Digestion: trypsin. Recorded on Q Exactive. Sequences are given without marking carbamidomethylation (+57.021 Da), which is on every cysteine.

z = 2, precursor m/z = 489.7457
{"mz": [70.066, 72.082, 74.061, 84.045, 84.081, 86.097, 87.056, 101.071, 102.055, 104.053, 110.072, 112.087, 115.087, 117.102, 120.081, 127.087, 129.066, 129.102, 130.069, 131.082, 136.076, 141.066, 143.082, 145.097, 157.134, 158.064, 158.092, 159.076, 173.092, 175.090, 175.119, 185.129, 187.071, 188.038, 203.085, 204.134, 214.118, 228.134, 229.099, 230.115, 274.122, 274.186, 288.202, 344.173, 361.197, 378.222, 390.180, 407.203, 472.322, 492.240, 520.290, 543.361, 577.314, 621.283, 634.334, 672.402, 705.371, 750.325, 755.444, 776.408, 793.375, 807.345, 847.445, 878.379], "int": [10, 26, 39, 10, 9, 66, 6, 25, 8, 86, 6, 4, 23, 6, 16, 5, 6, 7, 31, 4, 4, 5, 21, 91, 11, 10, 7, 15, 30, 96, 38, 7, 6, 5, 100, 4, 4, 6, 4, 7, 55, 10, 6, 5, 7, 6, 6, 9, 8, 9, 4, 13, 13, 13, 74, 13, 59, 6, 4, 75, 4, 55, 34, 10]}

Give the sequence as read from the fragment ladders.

Precursor m/z = 489.7457, charge = 2+, neutral mass = 977.477 Da.

The y ladder begins at 19.018 (water plus a proton) and is read from the C-terminus:
y1 175.119: +156.101 = R
y3 407.203: +232.084 = a gap, perhaps M + T
y4 520.290: +113.087 = L/I
y5 577.314: +57.024 = G
y6 634.334: +57.020 = G
y7 705.371: +71.037 = A
y8 776.408: +71.037 = A
y9 847.445: +71.037 = A
From the last y ion to the whole peptide (MH+): 131.04 = M

The b ladder begins at 1.007 (a proton) and is read from the N-terminus:
b2 203.085: +202.078 = a gap, perhaps A + M, or D + S, or T + T
b3 274.122: +71.037 = A

These steps get as far as MAAAGGL{232.084}R, leaving the gaps open. Each L may be isoleucine.

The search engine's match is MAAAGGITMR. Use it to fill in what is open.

The gap of 232.084 is TM, calculated 232.088.
Total: 977.479 Da calculated, 977.477 Da from the precursor.

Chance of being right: 99%
Fragment assignments: y1 at 175.119 | y3 at 407.203 | y4 at 520.290 | y5 at 577.314 | y6 at 634.334 | y7 at 705.371 | y8 at 776.408 | y9 at 847.445 | b2 at 203.085 | b3 at 274.122 | y1-NH3 at 158.092 | y3-NH3 at 390.180 | a2 at 175.090 | int. AG-CO at 101.071 | int. AA-CO at 115.087 | int. AG at 129.066 | int. AA at 143.082 | int. AAA at 214.118 | int. GGI at 228.134 | immonium T at 74.061 | immonium L/I at 86.097 | immonium M at 104.053 | immonium R-NH3 at 112.087
Further peaks fit a co-eluting peptide: TAGEEMWR [z=2] - b2 at 173.092 | b3 at 230.115 | y2 at 361.197 | y3 at 492.240 | y4 at 621.283 | y5 at 750.325 | y6 at 807.345 | y7 at 878.379